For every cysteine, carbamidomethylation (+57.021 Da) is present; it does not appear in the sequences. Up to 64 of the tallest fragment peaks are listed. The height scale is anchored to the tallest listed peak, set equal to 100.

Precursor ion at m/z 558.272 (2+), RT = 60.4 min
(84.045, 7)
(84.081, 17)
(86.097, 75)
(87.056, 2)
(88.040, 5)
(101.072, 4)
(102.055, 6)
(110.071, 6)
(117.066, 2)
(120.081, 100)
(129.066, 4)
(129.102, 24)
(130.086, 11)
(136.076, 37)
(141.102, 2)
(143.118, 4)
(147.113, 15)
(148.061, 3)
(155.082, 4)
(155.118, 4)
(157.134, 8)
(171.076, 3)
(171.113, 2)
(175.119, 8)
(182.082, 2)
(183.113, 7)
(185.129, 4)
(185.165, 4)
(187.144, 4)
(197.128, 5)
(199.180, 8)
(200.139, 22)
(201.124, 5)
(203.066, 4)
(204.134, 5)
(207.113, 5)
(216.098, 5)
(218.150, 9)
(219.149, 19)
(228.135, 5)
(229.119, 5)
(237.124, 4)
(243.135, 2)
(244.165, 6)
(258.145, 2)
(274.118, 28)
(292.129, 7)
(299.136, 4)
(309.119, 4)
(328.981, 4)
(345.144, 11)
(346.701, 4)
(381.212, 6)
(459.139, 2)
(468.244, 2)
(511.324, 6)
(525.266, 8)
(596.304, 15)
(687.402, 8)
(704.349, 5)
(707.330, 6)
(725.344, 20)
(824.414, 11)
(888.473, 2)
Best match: GSFVEAGSYAK
Est. probability: 99%
PTMs: none
Formula: C50H74N12O17
Share of listed intensity explained: 59%
Bonds covered: 8 of 10
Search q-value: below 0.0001
Observed mass: 1114.529 Da
Fragment annotation:
84.045 → imm. E-H2O
84.081 → imm. K-NH3
101.072 → internal AG-CO
102.055 → imm. E
117.066 → a(2)
120.081 → imm. F
129.066 → internal AG
129.102 → y(1)-H2O
130.086 → y(1)-NH3
136.076 → imm. Y
147.113 → y(1)
200.139 → y(2)-H2O
201.124 → y(2)-NH3
216.098 → internal AGS
218.150 → y(2)
229.119 → internal VE
274.118 → b(3)-H2O
292.129 → b(3)
381.212 → y(3)
468.244 → y(4)
525.266 → y(5)
596.304 → y(6)
707.330 → y(7)-H2O
725.344 → y(7)
824.414 → y(8)

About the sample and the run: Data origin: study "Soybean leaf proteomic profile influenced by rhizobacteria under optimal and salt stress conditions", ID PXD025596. Organism(s): Glycine max. Sample conditions: material: leaf; setting: growth chamber, vermiculite; time: 28 days after planting. Proteins were cut into peptides with trypsin. The experiment used Q Exactive HF as its mass spectrometer.